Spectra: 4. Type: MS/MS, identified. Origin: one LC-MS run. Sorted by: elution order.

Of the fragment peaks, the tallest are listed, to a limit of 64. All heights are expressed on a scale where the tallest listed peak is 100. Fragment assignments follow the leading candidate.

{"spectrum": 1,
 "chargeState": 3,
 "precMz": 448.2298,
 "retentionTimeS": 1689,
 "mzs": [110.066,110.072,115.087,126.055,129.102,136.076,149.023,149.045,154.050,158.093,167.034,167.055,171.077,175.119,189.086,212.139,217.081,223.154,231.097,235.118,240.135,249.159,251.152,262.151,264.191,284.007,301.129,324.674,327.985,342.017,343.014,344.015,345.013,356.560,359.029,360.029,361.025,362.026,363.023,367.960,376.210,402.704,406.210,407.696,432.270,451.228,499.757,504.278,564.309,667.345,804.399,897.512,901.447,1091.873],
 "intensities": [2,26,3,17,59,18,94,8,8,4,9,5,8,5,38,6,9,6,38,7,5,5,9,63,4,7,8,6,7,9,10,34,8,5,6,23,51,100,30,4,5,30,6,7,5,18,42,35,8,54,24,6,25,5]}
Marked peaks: 175.12 = y1 +R; 262.15 = y2 +S; 504.28 = y4 +LE; 667.35 = y5 +Y; 804.40 = y6 +H; 402.70 = y6^2; 901.45 = y7 +P; 451.23 = y7^2; 499.76 = y8^2 +P; 217.08 = b2 +SE; 158.09 = y1-17; 189.09 = a2; 110.07 = H immonium; 136.08 = Y immonium
First choice: SEKPPHYLESR
ID confidence: 0.99

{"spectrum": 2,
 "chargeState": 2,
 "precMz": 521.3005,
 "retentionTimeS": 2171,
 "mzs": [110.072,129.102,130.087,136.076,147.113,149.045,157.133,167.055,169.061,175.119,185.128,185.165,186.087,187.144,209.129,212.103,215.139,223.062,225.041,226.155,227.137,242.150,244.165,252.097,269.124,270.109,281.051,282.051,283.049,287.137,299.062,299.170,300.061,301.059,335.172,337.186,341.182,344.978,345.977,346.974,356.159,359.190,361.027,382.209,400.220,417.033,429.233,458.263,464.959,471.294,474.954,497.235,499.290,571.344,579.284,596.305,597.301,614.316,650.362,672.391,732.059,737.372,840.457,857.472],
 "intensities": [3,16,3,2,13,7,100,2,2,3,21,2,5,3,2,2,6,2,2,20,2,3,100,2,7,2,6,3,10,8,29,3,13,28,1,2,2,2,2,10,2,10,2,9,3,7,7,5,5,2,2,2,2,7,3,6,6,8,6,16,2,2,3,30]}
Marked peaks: 147.11 = y1 +K; 244.17 = y2 +P; 359.19 = y3 +D; 458.26 = y4 +V; 571.34 = y5 +L; 672.39 = y6 +T; 857.47 = y8 +GQ; 185.13 = b2 +AI; 242.15 = b3 +G; 129.10 = y1-18; 130.09 = y1-17; 226.16 = y2-18; 227.14 = y2-17; 341.18 = y3-18; 157.13 = a2; 186.09 = int. GQ; 187.14 = int. TL-28; 215.14 = int. TL; 269.12 = int. GQT-18; 287.14 = int. GQT; 299.17 = int. IGQ; 400.22 = int. IGQT; 429.23 = int. TLVD
First choice: AIGQTLVDPK
ID confidence: 0.99

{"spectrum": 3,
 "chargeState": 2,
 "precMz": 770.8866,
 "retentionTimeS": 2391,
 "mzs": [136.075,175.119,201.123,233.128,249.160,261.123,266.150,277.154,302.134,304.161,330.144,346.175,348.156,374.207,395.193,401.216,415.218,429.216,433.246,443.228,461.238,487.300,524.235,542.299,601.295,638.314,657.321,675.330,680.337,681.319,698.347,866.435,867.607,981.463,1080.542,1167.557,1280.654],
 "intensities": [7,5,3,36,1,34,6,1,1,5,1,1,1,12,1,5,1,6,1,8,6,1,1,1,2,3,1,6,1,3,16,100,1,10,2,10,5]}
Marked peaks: 175.12 = y1 +R; 304.16 = y2 +E; 601.30 = y5 +PAE; 698.35 = y6 +P; 866.44 = y8 +PA; 981.46 = y9 +D; 1167.56 = y11 +SV; 1280.65 = y12 +L; 261.12 = b2 +PY; 374.21 = b3 +L; 461.24 = b4 +S; 675.33 = b6 +VD; 680.34 = y6-18; 681.32 = y6-17; 443.23 = b4-18; 542.30 = b5-18; 657.32 = b6-18; 233.13 = a2; 433.25 = a4; 201.12 = int. LS; 249.16 = int. YL-28; 266.15 = int. PAP; 277.15 = int. YL; 302.13 = int. SVD; 395.19 = int. PPAE; 415.22 = int. LSVD; 524.24 = int. PPAEE; 136.08 = Y immonium
First choice: PYLSVDPAPPAEER
ID confidence: 0.99

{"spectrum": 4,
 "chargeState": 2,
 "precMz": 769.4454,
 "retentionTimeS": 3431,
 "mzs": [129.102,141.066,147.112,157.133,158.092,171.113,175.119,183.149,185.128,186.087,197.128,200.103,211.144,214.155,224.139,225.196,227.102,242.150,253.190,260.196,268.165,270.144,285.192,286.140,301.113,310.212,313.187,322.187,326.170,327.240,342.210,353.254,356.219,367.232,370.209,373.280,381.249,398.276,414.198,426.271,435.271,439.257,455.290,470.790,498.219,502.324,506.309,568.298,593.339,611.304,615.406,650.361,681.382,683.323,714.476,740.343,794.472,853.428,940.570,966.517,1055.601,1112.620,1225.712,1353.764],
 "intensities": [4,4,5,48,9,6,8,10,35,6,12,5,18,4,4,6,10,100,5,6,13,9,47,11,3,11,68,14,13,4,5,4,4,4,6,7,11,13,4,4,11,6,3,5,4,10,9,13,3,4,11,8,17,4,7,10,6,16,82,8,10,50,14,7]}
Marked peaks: 147.11 = y1 +K; 260.20 = y2 +L; 373.28 = y3 +I; 502.32 = y4 +E; 615.41 = y5 +L; 714.48 = y6 +V; 940.57 = y8 +PE; 470.79 = y8^2; 1055.60 = y9 +D; 1112.62 = y10 +G; 1225.71 = y11 +I; 1353.76 = y13 +GA; 185.13 = b2 +AL; 242.15 = b3 +G; 313.19 = b4 +A; 426.27 = b5 +I; 129.10 = y1-18; 224.14 = b3-18; 157.13 = a2; 214.16 = a3; 285.19 = a4; 398.28 = a5; 171.11 = int. LG; 227.10 = int. PE; 286.14 = int. IGD; 326.17 = int. PEV; 356.22 = int. LEI; 439.26 = int. PEVL; 455.29 = int. VLEI; 568.30 = int. PEVLE; 681.38 = int. PEVLEI
First choice: ALGAIGDPEVLEILK
ID confidence: 0.99

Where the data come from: The specimen is from Homo sapiens. MS2 fragmentation method: HCD.